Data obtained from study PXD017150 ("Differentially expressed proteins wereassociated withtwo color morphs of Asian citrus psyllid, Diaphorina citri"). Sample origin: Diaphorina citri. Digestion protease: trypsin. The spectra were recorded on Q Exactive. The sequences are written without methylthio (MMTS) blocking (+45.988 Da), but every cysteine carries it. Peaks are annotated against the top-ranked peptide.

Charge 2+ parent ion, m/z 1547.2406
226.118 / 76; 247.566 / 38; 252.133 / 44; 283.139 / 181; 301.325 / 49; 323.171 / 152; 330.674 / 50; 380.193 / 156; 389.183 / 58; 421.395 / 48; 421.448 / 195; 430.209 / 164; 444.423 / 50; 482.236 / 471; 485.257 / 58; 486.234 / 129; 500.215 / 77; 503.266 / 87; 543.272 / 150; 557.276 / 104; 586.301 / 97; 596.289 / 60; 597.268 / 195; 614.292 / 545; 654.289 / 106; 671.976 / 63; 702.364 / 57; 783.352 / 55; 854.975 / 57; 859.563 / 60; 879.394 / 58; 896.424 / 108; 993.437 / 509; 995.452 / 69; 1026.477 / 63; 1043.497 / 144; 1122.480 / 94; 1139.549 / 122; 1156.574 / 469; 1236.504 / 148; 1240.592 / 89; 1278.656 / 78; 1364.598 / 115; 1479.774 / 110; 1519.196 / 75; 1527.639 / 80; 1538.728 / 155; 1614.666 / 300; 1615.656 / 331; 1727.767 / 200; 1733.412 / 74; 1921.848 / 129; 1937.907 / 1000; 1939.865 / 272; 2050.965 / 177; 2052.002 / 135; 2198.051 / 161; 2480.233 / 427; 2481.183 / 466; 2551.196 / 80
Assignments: y17 1937.907, b6 614.292, y9 993.437, y4 482.236, b11 1156.574, y22 2480.233, y14 isotope 1615.656, y14 1614.666, y15 1727.767, y5 597.268, int. PGQ 283.139, y18 2050.965, int. PGQF 430.209, b20 2198.051, b4 380.193, prec-NH3^2 1538.728, int. PPQ 323.171, y11 1236.504, b10 1043.497, int. PPQY 486.234, b11-NH3 1139.549, y12 1364.598, b14 1479.774, b9 896.424, y6 654.289, a6 586.301, y10 1122.480, y22^2 1240.592, y23 2551.196, y13 1527.639, int. PQ 226.118, b10-NH3 1026.477, b6-H2O 596.289, int. PQY 389.183, b9-NH3 879.394, b3 252.133
Top candidate: GPPQYAPGQFIPIISYQNEPNQGDGSYR
Est. probability: 99%
Modifications: none | Chemical formula: C139H201N37O44 | Precursor error: +1.2 ppm | Share of listed intensity explained: 75% | Bonds covered: 18 of 27 | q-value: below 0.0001 | Protein: Endocuticle structural glycoprotein SgAbd-2-like (LOC103508942, A0A1S3D0P3) | Location: 21-48 | Species: Diaphorina citri | Precursor neutral mass: 3092.467 Da | Stretches of unproven order: G1-P3, P7-Q9, P12-I13, N21-Q22, G25-R28